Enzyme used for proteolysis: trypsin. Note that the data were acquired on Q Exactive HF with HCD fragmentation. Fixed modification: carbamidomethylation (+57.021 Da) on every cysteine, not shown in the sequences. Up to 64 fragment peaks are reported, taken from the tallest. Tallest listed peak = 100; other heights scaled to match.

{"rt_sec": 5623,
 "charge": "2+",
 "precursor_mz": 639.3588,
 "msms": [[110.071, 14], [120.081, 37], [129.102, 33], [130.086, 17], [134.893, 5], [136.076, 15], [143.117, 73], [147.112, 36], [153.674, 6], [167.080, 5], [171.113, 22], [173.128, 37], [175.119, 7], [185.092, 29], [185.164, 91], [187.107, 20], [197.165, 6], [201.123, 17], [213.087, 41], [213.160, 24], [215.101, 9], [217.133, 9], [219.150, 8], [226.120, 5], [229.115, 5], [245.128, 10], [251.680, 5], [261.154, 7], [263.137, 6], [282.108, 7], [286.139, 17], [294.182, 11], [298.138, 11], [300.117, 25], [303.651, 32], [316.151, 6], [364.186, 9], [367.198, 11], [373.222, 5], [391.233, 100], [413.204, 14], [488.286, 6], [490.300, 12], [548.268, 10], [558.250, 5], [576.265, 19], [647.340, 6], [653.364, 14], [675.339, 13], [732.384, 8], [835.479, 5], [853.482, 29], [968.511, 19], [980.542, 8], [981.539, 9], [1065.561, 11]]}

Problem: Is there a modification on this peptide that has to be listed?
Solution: None.

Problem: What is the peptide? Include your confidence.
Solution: LVPDSLYVPFK 0.99

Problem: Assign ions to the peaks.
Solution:
ion	m/z
imm(F)	120.08
y1-H2O	129.10
y1-NH3	130.09
imm(Y)	136.08
y1	147.11
SL-CO internal	173.13
PD-CO internal	185.09
a2	185.16
SL internal	201.12
PD internal	213.09
b2	213.16
PF-CO internal	217.13
PF internal	245.13
YV internal	263.14
PDS-H2O internal	282.11
y2	294.18
DSL-H2O internal	298.14
PDS internal	300.12
DSL internal	316.15
SLY internal	364.19
y3-H2O	373.22
y3	391.23
PDSL internal	413.20
y4	490.30
PDSLY internal	576.27
y5	653.36
y7-H2O	835.48
y7	853.48
y8	968.51
y9	1065.56

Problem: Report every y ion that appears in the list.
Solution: y1, y2, y3, y4, y5, y7, y8 and y9.